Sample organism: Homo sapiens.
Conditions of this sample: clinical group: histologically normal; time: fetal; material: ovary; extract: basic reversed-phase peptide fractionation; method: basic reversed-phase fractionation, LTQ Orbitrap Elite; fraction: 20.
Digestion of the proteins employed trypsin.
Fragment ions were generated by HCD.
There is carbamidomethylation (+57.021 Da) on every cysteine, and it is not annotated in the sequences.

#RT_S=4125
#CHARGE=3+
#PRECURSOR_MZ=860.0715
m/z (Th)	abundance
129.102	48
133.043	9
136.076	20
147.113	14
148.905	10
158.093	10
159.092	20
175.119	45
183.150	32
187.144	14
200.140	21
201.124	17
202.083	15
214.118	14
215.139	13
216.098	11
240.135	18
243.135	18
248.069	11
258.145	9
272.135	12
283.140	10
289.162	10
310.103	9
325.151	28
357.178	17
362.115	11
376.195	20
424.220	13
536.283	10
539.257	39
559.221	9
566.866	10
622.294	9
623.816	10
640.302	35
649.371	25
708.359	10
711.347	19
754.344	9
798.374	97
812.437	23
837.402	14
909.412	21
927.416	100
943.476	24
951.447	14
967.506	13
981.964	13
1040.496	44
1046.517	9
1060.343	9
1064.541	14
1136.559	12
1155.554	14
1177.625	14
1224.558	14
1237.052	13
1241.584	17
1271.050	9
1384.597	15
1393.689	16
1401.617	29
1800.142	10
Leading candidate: [+43.0058]-AIEKYSESLLCSNLESATYSNR
Est. probability: 0.99
Other contenders: -
Chemical formula: C108H172N30O41S
Calculated mass: 2577.2017 Da
Intensity explained: 62%
Cleavages seen: 14 of 21
Neutral mass: 2577.193 Da
Peaks accounted for:
imm(C(cam)): 133.043
imm(Y): 136.076
y1-NH3: 158.093
y1: 175.119
a2: 200.140
int. SL: 201.124
int. SN: 202.083
int. IE-CO: 215.139
int. EK-H2O: 240.135
int. IE: 243.135
int. CS: 248.069
int. EK: 258.145
y2-NH3: 272.135
y2: 289.162
b3: 357.178
int. CSN: 362.115
y3: 376.195
y4: 539.257
y5-H2O: 622.294
y5: 640.302
y6: 711.347
y7: 798.374
y8-H2O: 909.412
y8: 927.416
b8: 951.447
y9: 1040.496
b9-H2O: 1046.517
b9: 1064.541
b10: 1177.625
y11-NH3: 1224.558
y11: 1241.584
y12-NH3: 1384.597
y12: 1401.617